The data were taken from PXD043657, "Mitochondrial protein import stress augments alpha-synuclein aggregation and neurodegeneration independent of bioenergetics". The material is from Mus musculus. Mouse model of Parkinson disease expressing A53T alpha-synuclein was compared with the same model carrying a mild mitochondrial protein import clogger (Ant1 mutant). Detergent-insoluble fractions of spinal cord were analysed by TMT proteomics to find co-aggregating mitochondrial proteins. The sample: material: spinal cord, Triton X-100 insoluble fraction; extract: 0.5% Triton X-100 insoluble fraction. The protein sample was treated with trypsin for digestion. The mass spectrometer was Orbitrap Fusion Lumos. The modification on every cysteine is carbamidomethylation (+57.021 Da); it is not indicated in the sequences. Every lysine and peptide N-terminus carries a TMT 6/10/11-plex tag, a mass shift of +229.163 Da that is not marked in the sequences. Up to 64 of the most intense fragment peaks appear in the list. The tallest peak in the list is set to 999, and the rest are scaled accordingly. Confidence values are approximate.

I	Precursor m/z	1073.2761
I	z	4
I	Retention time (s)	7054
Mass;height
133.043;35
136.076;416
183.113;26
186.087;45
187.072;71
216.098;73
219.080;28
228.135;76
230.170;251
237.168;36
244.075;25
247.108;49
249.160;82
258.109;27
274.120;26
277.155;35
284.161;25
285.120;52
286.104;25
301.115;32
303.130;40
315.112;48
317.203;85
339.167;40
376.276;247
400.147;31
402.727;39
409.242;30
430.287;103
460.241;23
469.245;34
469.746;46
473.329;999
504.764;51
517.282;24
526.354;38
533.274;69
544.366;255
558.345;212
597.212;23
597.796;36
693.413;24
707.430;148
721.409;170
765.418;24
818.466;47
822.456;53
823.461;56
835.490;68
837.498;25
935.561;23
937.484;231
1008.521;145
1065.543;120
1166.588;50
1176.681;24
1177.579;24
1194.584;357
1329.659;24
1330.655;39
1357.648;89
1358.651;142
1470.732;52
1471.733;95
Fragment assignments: y1 = 376.276, y2 = 473.329, y2++ = 237.168, y3 = 544.366, y4 = 707.430, y5 = 835.490, y8 = 1176.681, y22++ = 1330.655, b1 = 317.203, b2 = 430.287, b3 = 558.345, b4 = 721.409, b5 = 822.456, b6 = 937.484, b7 = 1008.521, b8 = 1065.543, b9 = 1194.584, b10 = 1357.648, b11 = 1470.732, y3-H2O = 526.354, y5-NH3 = 818.466, a4 = 693.413, a9 = 1166.588, a10 = 1329.659, internal-GQ = 186.087, internal-DA = 187.072, internal-NT = 216.098, internal-SM = 219.080, internal-VQ = 228.135, internal-YI-CO = 249.160, internal-AGE = 258.109, internal-IC = 274.120, internal-YI = 277.155, internal-SNT-H2O = 285.120, internal-GQD = 301.115, internal-SNT = 303.130, imm. C(cam) = 133.043, imm. Y = 136.076, whole tag = 230.170, b5 isotope = 823.461, b10 isotope = 1358.651
Call: SIQYTDAGEYICTASNTIGQDSQSMYLEVQYAPK (99%)
Mods: only the fixed ones | Theoretical neutral mass: 4289.0550 Da | Mass error: +4.7 ppm | Cleavages seen: 18 of 33 | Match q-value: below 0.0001 | From protein: Neural cell adhesion molecule 1 (Ncam1, A0A0A6YY91) | Protein's organism: Mus musculus | Measured neutral mass: 4289.075 Da